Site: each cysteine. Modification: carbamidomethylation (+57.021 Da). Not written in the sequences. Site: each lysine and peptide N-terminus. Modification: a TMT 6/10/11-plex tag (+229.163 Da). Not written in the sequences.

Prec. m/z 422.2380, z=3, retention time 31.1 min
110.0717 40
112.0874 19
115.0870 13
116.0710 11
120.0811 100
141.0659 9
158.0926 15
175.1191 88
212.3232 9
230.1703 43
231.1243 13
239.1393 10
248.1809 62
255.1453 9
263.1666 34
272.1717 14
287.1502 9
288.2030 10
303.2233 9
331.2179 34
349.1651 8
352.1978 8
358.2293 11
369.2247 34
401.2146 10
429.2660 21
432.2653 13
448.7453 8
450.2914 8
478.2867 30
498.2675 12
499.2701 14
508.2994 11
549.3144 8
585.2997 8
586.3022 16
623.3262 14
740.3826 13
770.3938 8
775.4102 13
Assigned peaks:
175.12	y1
272.17	y2
369.22	y3
263.17	y4^2
331.22	b1
478.29	b2
740.38	b4
448.75	b5^2
158.09	y1-NH3
255.15	y2-NH3
352.20	y3-NH3
508.30	y4-NH3
623.33	y5-NH3
770.39	y6-NH3
303.22	a1
450.29	a2
112.09	R-NH3 immonium
120.08	F immonium
230.17	whole tag
Call: TFFDRPPR (confidence 0.99)
Elemental formula: C56[13C]4H90N15[15N]O14
Intensity explained: 61%
Backbone bonds with an ion: 6 of 7
Protein: DUF2808 domain-containing protein (Synpcc7942_0595, Q31QP2)
Position in protein: 28-35
Precursor neutral mass: 1263.692 Da
Order not fixed by the main ion series: F3-D4

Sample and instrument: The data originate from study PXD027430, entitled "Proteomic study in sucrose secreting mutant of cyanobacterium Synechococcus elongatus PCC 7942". Taxon: Synechococcus elongatus PCC 7942 = FACHB-805. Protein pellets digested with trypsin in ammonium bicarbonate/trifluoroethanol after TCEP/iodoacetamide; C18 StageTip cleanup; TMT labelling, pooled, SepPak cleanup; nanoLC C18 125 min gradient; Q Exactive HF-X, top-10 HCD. Sample details: strain: PCC 7942. Cleaved with trypsin.